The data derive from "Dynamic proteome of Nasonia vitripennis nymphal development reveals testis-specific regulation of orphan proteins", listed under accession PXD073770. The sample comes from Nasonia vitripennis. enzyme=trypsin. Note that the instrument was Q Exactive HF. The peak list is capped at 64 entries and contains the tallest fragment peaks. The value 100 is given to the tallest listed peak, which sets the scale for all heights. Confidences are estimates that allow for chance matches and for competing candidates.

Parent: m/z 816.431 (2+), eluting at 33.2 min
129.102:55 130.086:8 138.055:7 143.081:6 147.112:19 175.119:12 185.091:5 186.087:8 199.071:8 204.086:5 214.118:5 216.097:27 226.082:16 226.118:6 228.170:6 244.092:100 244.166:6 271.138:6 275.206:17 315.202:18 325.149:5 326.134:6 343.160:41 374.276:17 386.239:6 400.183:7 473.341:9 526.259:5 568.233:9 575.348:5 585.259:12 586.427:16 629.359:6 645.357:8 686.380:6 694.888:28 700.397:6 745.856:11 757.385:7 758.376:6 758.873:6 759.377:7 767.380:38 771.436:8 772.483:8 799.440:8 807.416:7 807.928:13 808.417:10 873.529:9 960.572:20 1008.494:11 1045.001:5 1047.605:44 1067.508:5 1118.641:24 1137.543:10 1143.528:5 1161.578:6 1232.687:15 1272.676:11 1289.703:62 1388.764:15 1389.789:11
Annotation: y(1)+ +K = 147.11 | y(2)+ +K = 275.21 | y(3)+ +V = 374.28 | y(4)+ +V = 473.34 | y(5)+ +L = 586.43 | y(7)+ +AD = 772.48 | y(8)+ +T = 873.53 | y(9)+ +S = 960.57 | y(10)+ +S = 1047.61 | y(11)+ +A = 1118.64 | y(12)+ +N = 1232.69 | y(13)+ +G = 1289.70 | y(13)++ = 645.36 | y(14)+ +V = 1388.76 | y(14)++ = 694.89 | b(2)+ +NE = 244.09 | b(3)+ +V = 343.16 | b(4)+ +G = 400.18 | b(6)+ +NA = 585.26 | y(1)-H2O+ = 129.10 | y(1)-NH3+ = 130.09 | y(13)-NH3+ = 1272.68 | y(14)-NH3++ = 686.38 | b(2)-H2O+ = 226.08 | b(3)-H2O+ = 325.15 | b(3)-NH3+ = 326.13 | b(6)-NH3+ = 568.23 | a(2)+ = 216.10 | parent-H2O++ = 807.42 | parent-NH3++ = 807.93 | internal-NA = 186.09 | internal-VK = 228.17 | internal-VGN = 271.14
Top candidate: NEVGNASSTADLVVKK, 99%
Intensity explained: 71% | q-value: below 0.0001 | Precursor neutral mass: 1630.847 Da